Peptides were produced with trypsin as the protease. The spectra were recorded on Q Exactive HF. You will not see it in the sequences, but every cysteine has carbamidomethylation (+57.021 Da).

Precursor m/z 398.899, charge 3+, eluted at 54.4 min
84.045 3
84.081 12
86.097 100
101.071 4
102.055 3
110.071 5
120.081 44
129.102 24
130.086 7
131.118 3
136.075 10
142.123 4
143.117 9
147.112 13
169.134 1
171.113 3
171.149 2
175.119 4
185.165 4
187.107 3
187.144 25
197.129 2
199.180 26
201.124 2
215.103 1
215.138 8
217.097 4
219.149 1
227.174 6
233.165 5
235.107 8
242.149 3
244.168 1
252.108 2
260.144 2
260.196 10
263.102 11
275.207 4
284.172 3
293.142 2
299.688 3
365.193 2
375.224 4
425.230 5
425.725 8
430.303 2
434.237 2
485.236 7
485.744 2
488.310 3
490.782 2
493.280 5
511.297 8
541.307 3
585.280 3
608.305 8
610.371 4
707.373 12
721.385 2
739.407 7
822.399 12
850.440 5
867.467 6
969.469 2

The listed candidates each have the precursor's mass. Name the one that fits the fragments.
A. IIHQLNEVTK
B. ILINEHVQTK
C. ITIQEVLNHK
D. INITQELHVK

C.

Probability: 0.99
Peak assignments:
imm E-H2O: 84.045
imm K-NH3: 84.081
imm L/I: 86.097
imm Q: 101.071
imm E: 102.055
imm H: 110.071
y1-H2O: 129.102
y1-NH3: 130.086
y1: 147.112
a2: 187.144
b2-H2O: 197.129
b2: 215.138
int(IQ): 242.149
int(NH): 252.108
y2: 284.172
int(LNH): 365.193
y7-H2O²⁺: 425.230
y7-NH3²⁺: 425.725
y7²⁺: 434.237
y8²⁺: 490.782
y4: 511.297
y9²⁺: 541.307
y5: 610.371
y6: 739.407
y7-NH3: 850.440
y7: 867.467
Further peaks fit a co-eluting peptide: LIFDVDSMKK/3 at m/z 399.22, with b2 227.174, y2 275.207, y4 493.280, y5 608.305, y6 707.373, y7 822.399, y8 969.469